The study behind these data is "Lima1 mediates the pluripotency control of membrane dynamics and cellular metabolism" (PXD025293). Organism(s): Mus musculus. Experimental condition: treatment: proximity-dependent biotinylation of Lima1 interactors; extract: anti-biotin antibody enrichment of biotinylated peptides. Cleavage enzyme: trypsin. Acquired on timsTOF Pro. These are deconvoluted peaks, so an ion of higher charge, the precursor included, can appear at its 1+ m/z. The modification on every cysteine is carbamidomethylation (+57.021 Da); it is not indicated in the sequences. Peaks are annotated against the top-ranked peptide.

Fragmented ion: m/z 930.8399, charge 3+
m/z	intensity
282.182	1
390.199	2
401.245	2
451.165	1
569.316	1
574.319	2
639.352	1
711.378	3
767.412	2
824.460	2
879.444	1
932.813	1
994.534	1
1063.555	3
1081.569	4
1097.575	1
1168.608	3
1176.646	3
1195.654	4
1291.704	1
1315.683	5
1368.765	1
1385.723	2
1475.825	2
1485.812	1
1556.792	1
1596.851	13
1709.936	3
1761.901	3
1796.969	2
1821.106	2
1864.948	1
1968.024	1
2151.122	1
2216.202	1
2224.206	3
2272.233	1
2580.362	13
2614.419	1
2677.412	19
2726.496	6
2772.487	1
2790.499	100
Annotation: 390.199 y3 +NEK; 574.319 y5 +LA; 711.378 y6 +H; 824.460 y7 +L; 1097.575 y9 +CL; 1168.608 y10 +A; 1315.683 y11 +F; 1596.851 y14 +PLA; 1709.936 y15 +I; 1796.969 y16 +S; 2580.362 y23; 2677.412 y24 +P; 639.352 b6; 767.412 b7 +Q; 994.534 b9 +NL; 1081.569 b10 +S; 1291.704 b12 +IP; 1475.825 b14 +LA; 1063.555 b10-H2O; 1176.646 b11-H2O; 2790.499 precursor; 282.182 internal-PLA
Best candidate: LPPLM[Oxidation]AQNLSIPLAFACLLHLANEK
Probability correct: 0.99
Modified residues: oxidation on M5
Elemental formula: C127H208N32O34S2
Theoretical neutral mass: 2789.4972 Da
Intensity explained: 83%
Cleavages seen: 15 of 24
Protein match: Condensin complex subunit 2 (Ncaph, Q8C156)
Location: 688-712
Taxon: Mus musculus